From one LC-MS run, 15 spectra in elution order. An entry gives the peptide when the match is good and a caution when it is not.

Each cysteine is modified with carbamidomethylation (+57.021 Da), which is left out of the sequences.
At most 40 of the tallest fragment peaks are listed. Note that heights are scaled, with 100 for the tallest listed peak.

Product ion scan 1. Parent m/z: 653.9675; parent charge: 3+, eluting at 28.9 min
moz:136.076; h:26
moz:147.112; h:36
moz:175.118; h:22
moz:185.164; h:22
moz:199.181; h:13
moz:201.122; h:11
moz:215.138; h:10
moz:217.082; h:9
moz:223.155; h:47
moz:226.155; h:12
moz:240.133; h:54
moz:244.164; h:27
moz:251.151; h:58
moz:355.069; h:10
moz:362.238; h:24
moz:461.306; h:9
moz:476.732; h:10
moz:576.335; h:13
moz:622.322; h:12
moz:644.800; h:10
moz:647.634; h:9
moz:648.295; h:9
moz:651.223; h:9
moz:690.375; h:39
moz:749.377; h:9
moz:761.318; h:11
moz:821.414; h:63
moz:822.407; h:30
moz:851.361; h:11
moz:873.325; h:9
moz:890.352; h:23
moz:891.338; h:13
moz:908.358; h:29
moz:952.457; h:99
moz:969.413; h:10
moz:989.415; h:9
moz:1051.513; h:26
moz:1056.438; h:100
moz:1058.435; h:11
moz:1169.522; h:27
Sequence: EKYEDNEVMMNDVSKK picked at isotope +1 (secure, 99%)
Explained intensity: 49%; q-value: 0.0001; Neutral mass: 1958.881 Da (M+1 peak); Residues whose order the peaks leave open: E1-E7, S14-K15
Ion assignments:
136.076 → immonium Y
147.112 → y1
240.133 → b2-H2O
362.238 → y3
461.306 → y4
476.732 → y8 2+
576.335 → y5
647.634 → precursor-H2O 3+
690.375 → y6
821.414 → y7
890.352 → b7-H2O
891.338 → b7-NH3
908.358 → b7
952.457 → y8
989.415 → b8-H2O
1051.513 → y9

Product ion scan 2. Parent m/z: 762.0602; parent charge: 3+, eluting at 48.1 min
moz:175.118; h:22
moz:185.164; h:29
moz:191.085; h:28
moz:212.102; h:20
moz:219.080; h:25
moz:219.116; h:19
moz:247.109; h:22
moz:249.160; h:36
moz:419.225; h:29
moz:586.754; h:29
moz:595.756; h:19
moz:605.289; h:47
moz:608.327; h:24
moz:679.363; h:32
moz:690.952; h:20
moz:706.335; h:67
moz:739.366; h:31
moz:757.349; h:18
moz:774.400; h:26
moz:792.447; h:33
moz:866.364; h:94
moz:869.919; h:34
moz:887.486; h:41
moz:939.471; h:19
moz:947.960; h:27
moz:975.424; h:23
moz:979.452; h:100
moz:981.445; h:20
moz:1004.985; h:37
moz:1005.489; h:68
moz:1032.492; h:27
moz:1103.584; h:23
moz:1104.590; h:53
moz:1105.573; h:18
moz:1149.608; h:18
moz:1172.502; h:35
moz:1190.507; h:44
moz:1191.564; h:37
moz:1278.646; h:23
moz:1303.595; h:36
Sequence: VRKPDANIADTYM(ox)LASTVSSK picked at isotope +1 (uncertain, 55%); another sequence or form (uncertain, 45%)
Neutral mass: 2283.159 Da (M+1 peak)
Ion assignments:
608.327 → y6
679.363 → y7
792.447 → y8
939.471 → y9
1005.489 → y19-H2O 2+

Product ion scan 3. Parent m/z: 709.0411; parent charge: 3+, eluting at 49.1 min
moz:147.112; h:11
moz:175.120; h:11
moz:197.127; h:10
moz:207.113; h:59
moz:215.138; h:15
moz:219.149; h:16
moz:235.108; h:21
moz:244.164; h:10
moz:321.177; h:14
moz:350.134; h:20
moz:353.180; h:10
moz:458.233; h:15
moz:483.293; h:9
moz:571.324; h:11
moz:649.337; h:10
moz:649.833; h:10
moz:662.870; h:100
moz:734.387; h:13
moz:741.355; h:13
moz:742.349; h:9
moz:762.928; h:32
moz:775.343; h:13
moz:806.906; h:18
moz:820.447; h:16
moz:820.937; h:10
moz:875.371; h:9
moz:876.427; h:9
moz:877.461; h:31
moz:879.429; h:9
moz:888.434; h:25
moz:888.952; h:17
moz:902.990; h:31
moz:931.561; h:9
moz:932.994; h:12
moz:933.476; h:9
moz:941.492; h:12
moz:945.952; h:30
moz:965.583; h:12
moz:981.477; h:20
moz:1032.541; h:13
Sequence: ELQNDSIPGRQEEAIVVAR picked at isotope +1 (probable, 90%)
Explained intensity: 31%; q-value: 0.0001; Neutral mass: 2124.101 Da (M+1 peak); Residues whose order the peaks leave open: E1-L2, S6-I7, P8-A18
Ion assignments:
175.120 → y1
215.138 → a2
353.180 → b3-H2O
662.870 → y12 2+
762.928 → y14 2+
820.447 → y15 2+
877.461 → y16 2+
941.492 → y17 2+

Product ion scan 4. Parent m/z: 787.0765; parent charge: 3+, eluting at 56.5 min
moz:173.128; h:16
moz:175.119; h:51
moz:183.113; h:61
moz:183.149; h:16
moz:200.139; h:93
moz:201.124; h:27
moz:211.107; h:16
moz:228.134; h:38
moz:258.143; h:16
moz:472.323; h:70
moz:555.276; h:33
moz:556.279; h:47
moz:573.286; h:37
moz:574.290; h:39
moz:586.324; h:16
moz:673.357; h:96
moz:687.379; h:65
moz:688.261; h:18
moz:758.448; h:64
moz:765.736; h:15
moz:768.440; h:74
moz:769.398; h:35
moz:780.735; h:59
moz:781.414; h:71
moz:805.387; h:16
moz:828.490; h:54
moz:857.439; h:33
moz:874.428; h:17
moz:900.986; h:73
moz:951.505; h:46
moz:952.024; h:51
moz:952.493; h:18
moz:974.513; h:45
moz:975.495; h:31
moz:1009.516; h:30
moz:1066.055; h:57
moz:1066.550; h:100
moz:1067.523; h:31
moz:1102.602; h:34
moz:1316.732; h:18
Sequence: QVNDTGANEITLKENIQTLEK picked at isotope +1 (favoured, 80%); another sequence or form (outside chance, 20%)
Neutral mass: 2358.208 Da (M+1 peak)
Ion assignments:
200.139 → a2
211.107 → b2-NH3
228.134 → b2
258.143 → y2-H2O
780.735 → precursor-H2O 3+
805.387 → b15-H2O 2+
900.986 → y16 2+
951.505 → y17 2+
974.513 → y8
1066.055 → y19 2+
1066.550 → y19 2+ M+1
1102.602 → y9
1316.732 → y11

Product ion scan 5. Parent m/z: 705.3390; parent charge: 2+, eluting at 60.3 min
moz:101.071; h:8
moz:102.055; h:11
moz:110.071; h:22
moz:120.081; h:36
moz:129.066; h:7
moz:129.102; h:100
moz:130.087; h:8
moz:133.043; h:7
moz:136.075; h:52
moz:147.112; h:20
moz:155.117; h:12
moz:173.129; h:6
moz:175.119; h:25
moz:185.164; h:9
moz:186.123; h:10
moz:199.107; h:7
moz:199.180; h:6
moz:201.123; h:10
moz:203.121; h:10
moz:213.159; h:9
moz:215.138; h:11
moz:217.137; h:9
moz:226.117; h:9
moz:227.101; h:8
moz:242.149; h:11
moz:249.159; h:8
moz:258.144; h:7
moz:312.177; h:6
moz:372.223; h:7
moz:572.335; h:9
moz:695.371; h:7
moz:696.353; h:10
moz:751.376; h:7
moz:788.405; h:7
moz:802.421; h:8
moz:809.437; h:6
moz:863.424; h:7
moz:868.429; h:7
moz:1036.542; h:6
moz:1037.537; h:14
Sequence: KYNVSFDMFEK picked at isotope +2 (uncertain, 60%); another sequence or form (uncertain, 40%)
Neutral mass: 1408.663 Da (M+2 peak)
Ion assignments:
102.055 → immonium E
120.081 → immonium F
129.102 → y1-H2O
130.087 → y1-NH3
136.075 → immonium Y
147.112 → y1
258.144 → y2-H2O

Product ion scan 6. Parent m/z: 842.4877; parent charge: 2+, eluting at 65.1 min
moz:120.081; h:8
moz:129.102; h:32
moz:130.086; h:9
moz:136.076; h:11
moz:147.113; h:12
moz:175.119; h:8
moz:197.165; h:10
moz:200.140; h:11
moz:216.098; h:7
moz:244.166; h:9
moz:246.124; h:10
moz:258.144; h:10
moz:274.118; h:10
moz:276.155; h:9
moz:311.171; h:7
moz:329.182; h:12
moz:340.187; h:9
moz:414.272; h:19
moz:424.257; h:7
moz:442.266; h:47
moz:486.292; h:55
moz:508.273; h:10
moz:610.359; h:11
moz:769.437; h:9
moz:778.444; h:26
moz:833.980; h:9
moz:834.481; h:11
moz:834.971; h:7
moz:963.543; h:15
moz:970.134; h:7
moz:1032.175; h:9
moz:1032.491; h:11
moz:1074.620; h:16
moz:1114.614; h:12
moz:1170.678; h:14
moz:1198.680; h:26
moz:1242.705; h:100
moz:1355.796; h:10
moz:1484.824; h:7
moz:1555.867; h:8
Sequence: no confident match
Neutral mass: 1682.961 Da

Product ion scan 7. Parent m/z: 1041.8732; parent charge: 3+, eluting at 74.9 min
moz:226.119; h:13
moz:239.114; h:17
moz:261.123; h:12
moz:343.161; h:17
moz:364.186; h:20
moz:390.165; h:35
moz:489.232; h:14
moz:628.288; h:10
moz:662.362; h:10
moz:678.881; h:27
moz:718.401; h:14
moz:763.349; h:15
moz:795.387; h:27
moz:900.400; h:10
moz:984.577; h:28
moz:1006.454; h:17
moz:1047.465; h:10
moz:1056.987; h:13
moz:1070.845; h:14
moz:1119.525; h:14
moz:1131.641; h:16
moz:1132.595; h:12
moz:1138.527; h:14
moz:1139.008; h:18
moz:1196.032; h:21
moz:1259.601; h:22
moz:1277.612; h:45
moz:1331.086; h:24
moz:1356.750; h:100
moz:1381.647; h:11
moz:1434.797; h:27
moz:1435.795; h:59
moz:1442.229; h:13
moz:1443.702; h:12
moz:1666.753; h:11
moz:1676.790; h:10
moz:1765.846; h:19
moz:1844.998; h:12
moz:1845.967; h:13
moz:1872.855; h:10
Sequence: HTPQELGNEISAPYEVPQFPIEQIEKK picked at isotope +2 (probable, 90%)
Explained intensity: 52%; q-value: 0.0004; Neutral mass: 3122.598 Da (M+2 peak); Residues whose order the peaks leave open: H1-T2, P3-E9, S11-A12, P13-E15, P17-Q18, P20-K27
Ion assignments:
226.119 → int. PQ
239.114 → b2
261.123 → int. PY
390.165 → int. PYE
489.232 → int. PYEV
678.881 → y11 2+
984.577 → y8
1006.454 → b9
1119.525 → b10
1131.641 → y9
1259.601 → b12-H2O
1277.612 → b12
1356.750 → y11
1442.229 → y25 2+
1666.753 → b15
1765.846 → b16
1844.998 → y15

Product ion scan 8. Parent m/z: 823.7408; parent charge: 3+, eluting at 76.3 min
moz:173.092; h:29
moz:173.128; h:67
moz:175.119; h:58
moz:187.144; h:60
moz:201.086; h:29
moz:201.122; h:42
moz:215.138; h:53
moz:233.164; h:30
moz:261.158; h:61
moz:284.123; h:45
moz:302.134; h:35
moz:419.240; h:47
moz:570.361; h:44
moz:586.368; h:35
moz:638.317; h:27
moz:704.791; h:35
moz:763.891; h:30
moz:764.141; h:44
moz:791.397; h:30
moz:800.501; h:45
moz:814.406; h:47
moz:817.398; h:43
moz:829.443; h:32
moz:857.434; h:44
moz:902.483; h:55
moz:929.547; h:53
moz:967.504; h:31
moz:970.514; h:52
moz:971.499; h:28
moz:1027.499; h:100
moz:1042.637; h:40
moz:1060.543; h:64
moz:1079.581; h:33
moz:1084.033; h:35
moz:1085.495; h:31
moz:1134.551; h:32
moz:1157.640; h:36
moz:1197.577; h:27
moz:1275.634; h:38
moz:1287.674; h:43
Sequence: EATLGSDHEYAHDLETIQALVR picked at isotope +1 (probable, 90%)
Explained intensity: 40%; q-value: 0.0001; Neutral mass: 2468.201 Da (M+1 peak); Residues whose order the peaks leave open: E1-A2, G5-H8, E9-H12, T16-I17, Q18-V21
Ion assignments:
173.092 → a2
175.119 → y1
201.086 → b2
284.123 → b3-H2O
302.134 → b3
586.368 → y5
704.791 → b13-H2O 2+
800.501 → y7
817.398 → precursor-H2O 3+
829.443 → y14 2+
929.547 → y8
1027.499 → y18 2+
1042.637 → y9
1084.033 → y19 2+
1134.551 → y20 2+
1157.640 → y10

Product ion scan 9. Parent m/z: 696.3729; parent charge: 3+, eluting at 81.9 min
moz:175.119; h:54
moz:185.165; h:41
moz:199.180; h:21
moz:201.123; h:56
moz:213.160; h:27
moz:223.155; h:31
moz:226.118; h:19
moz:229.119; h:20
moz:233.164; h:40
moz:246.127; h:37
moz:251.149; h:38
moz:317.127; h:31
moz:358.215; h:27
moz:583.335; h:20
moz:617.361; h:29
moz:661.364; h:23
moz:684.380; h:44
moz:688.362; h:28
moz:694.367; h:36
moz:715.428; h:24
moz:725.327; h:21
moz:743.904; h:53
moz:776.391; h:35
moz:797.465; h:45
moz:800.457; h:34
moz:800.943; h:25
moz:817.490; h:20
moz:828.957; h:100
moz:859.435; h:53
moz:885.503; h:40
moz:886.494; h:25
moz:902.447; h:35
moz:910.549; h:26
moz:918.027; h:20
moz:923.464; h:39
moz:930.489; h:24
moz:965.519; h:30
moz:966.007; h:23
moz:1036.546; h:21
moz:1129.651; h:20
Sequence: GVCLGLVELAFPDTRPSVR picked at isotope +1 (probable, 90%)
Explained intensity: 32%; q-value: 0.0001; Neutral mass: 2086.097 Da (M+1 peak); Residues whose order the peaks leave open: G1-V2, E8-D13, T14-V18
Ion assignments:
175.119 → y1
317.127 → b3
358.215 → y6 2+
694.367 → y12 2+
715.428 → y6
743.904 → y13 2+
800.457 → y14 2+
828.957 → y15 2+
885.503 → y16 2+
965.519 → y17 2+

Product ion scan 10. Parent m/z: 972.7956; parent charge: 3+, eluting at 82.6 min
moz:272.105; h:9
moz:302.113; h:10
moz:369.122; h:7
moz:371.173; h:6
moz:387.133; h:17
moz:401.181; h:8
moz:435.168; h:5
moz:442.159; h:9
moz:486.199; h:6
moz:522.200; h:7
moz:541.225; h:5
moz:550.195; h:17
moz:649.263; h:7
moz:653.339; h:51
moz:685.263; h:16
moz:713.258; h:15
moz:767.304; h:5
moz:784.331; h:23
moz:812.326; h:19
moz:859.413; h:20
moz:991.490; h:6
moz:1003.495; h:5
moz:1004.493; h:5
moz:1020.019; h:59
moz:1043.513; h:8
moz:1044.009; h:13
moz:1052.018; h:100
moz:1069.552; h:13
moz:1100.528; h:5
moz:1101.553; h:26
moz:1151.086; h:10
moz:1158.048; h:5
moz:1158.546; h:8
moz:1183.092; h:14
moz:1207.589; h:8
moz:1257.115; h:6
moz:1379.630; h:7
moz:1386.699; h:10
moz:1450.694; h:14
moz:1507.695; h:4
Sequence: WDVVVDLFFYRDPEEAEKEEQAAK picked at isotope +3 (probable, 90%)
Explained intensity: 14%; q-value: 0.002; Neutral mass: 2915.365 Da (M+3 peak); Residues whose order the peaks leave open: W1-D2, F8-E15, E17-K24
Ion assignments:
302.113 → b2
401.181 → b3
991.490 → b16 2+
1003.495 → y9
1004.493 → y9 M+1
1044.009 → y17 2+
1100.528 → y18 2+
1158.048 → y19 2+
1158.546 → y19 2+ M+1
1207.589 → y20 2+
1257.115 → y21 2+

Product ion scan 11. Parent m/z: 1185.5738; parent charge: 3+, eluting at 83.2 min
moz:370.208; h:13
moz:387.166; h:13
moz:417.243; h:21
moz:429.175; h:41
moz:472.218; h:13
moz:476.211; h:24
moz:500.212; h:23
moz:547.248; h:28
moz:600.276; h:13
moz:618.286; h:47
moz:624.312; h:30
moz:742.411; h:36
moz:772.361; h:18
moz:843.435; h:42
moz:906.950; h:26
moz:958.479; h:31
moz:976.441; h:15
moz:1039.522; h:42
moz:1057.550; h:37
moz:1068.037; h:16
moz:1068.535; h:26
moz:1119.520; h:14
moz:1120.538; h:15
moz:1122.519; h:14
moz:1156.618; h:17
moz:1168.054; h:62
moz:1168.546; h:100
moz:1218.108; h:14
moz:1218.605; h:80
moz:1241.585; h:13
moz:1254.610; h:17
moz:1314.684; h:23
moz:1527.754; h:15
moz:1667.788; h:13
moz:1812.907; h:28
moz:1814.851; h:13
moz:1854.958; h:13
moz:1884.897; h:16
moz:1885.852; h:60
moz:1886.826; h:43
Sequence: WVADQLEYLVPPPSAHVIIFMGSPSDEEHCK picked at isotope +3 (uncertain, 60%); another sequence or form (uncertain, 40%)
Neutral mass: 3553.700 Da (M+3 peak)
Ion assignments:
472.218 → b4
600.276 → b5
1119.520 → y20 2+
1168.054 → y21 2+
1168.546 → y21 2+ M+1
1314.684 → b11
1885.852 → y16

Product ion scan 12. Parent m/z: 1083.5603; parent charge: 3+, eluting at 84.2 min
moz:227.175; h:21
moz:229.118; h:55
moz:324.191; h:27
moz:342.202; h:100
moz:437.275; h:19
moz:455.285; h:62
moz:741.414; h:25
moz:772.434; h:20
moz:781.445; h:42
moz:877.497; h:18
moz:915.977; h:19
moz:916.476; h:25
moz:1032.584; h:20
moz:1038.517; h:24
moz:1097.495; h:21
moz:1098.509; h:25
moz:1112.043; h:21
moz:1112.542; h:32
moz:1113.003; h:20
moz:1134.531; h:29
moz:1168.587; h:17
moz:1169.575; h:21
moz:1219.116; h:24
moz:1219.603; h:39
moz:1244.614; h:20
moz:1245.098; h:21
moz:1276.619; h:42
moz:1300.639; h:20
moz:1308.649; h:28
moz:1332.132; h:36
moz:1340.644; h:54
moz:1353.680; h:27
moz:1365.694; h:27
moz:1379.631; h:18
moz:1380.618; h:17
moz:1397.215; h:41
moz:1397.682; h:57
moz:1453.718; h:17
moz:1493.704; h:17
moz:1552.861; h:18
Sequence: EVLLIQDTLM(ox)NMGAQGVRDDFINGVNGAIK picked at isotope +1 (probable, 85%); EVLLIQDTLMNM(ox)GAQGVRDDFINGVNGAIK picked at isotope +1 (outside chance, 5%)
Explained intensity: 58%; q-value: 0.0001; Neutral mass: 3247.659 Da (M+1 peak); Residues whose order the peaks leave open: E1-V2, N11-M12, G13-D20, F21-I22, N23-K30
Ion assignments for the leading candidate:
227.175 → int. LL
229.118 → b2
324.191 → b3-H2O
342.202 → b3
437.275 → b4-H2O
455.285 → b4
772.434 → y8
915.977 → y18 2+
916.476 → y18 2+ M+1
1032.584 → y10
1038.517 → y20 2+
1112.043 → y21 2+
1112.542 → y21 2+ M+1
1168.587 → y22 2+
1219.116 → y23 2+
1244.614 → y12-H2O
1276.619 → y24 2+
1308.649 → y25-CH4SO 2+
1332.132 → y25-NH3 2+
1340.644 → y25 2+
1453.718 → y27 2+

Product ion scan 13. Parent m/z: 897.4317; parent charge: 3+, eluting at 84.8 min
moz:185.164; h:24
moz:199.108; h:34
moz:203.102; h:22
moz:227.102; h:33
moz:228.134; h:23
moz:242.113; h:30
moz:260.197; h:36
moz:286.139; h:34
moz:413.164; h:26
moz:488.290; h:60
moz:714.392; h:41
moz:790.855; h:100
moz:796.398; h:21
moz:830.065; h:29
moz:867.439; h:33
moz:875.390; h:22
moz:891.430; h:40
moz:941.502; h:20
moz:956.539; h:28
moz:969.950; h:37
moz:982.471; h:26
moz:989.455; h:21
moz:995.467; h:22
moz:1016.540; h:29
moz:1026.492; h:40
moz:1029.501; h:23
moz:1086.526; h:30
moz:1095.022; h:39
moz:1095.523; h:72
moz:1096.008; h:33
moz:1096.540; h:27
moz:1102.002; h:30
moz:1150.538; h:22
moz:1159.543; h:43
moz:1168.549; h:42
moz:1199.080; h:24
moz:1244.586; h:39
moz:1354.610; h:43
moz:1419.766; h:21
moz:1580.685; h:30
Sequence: TTGLEHLTLEQMLEDNLPEPMLK plus a potassium ion in place of a proton (+37.956 Da), site not determined (uncertain, 40%); another sequence or form (uncertain, 60%)
Neutral mass: 2689.273 Da
Ion assignments:
199.108 → int. PE-CO
203.102 → b2
227.102 → int. PE
228.134 → int. NL
242.113 → b3-H2O
260.197 → y2
488.290 → y4
714.392 → y6
830.065 → y21 3+
875.390 → b15 2+
891.430 → precursor-H2O 3+
969.950 → y16 2+
1026.492 → y17 2+
1095.022 → y18 2+
1095.523 → y18 2+ M+1
1102.002 → b19 2+
1150.538 → b20 2+
1159.543 → y19 2+
1168.549 → y10-NH3
1244.586 → y21 2+

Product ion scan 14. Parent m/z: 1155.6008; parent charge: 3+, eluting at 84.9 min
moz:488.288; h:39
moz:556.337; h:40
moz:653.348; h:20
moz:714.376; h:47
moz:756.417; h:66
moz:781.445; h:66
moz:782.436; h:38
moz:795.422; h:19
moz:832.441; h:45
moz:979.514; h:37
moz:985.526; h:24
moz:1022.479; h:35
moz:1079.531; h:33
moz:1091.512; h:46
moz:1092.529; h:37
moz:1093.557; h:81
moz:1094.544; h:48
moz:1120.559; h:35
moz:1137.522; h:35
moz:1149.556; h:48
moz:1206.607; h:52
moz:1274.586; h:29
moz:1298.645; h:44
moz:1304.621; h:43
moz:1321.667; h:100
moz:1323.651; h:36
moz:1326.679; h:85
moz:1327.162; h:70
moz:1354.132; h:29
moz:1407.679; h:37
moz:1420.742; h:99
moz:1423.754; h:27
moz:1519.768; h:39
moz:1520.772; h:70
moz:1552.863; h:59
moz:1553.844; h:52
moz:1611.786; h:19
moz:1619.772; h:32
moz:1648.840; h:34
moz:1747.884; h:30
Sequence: IIPFYKEQTQQFYEGAVVDINFSTAGDILR picked at isotope +2 (uncertain, 55%); another sequence or form (uncertain, 45%)
Neutral mass: 3463.781 Da (M+2 peak)
Ion assignments:
832.441 → y8
979.514 → y9
1079.531 → y28 3+
1093.557 → y10
1321.667 → y12
1420.742 → y13

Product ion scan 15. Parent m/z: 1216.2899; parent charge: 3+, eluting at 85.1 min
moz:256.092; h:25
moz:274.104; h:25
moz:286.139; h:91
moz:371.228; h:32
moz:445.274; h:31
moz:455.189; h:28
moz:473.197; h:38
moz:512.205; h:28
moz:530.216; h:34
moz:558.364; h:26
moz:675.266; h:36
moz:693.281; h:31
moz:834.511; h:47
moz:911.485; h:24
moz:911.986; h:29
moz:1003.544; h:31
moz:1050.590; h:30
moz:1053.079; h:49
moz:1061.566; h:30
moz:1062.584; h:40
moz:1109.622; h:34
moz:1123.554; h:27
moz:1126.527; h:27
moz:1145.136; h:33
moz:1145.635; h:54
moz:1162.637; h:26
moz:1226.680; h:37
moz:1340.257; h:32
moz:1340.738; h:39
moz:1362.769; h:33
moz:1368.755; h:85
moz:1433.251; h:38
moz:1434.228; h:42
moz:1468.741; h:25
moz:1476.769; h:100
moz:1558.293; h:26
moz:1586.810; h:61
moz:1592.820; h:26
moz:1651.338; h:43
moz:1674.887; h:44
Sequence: DTGAGAGYSEGGGLYALGLIHANHGAAITDYLLGQLK picked at isotope +2 (probable, 90%)
Explained intensity: 68%; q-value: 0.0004; Neutral mass: 3645.848 Da (M+2 peak); Residues whose order the peaks leave open: D1-G3, A4-A6, G12-L14, G18-I20, H21-H24, G25-I28, T29-D30, Y31-L32, G34-K37
Ion assignments:
256.092 → b3-H2O
274.104 → b3
371.228 → y3-NH3
445.274 → y4
455.189 → b6-H2O
473.197 → b6
512.205 → b7-H2O
530.216 → b7
558.364 → y5
675.266 → b8-H2O
693.281 → b8
834.511 → y7
911.485 → y17 2+
911.986 → y17 2+ M+1
1050.590 → y9
1053.079 → y20 2+
1109.622 → y21 2+
1145.136 → y22 2+
1145.635 → y10-H2O
1226.680 → y23 2+
1340.257 → y26 2+
1362.769 → y13
1368.755 → y27 2+
1433.251 → y28 2+
1476.769 → y29 2+
1558.293 → y30 2+
1586.810 → y31 2+

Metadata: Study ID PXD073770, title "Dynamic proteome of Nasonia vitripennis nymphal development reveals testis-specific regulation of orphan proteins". Sample species: Nasonia vitripennis. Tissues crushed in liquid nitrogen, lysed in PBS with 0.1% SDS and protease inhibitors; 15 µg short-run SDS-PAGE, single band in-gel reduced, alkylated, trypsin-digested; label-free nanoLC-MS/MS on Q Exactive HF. The protease used was trypsin. Tandem mass spectra were obtained on Q Exactive HF.